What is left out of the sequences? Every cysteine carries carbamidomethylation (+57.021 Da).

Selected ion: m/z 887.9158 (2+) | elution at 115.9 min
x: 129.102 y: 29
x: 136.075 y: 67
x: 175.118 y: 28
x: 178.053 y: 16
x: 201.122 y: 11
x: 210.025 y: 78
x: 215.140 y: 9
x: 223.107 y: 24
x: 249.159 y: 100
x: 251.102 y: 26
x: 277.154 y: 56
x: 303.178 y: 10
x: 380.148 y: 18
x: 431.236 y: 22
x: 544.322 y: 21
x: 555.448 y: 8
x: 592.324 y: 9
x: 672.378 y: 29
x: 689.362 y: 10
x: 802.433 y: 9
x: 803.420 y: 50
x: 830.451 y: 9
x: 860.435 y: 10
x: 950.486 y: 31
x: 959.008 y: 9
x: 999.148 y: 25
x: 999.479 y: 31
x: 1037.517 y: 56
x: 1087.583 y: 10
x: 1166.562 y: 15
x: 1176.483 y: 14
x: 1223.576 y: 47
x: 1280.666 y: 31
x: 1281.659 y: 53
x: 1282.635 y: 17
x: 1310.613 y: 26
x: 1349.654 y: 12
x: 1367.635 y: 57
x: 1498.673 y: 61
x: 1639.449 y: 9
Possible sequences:
1. YIMGSGESFMQLQQR | 99%
Backbone bonds with an ion: 13 of 14; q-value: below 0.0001; Species: Homo sapiens
Peak annotations: 249.159 a2+ | 136.075 immonium Y | 1498.673 y13+ | 1367.635 y12+ | 277.154 b2+ | 1037.517 y8+ | 803.420 y6+ | 1223.576 y10+ | 950.486 y7+ | 672.378 y5+ | 175.118 y1+ | 1310.613 y11+ | 431.236 y3+ | 544.322 y4+ | 1166.562 y9+ | 303.178 y2+

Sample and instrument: The study covers Homo sapiens and Mus musculus. Cleaved with trypsin. The instrument was Q Exactive.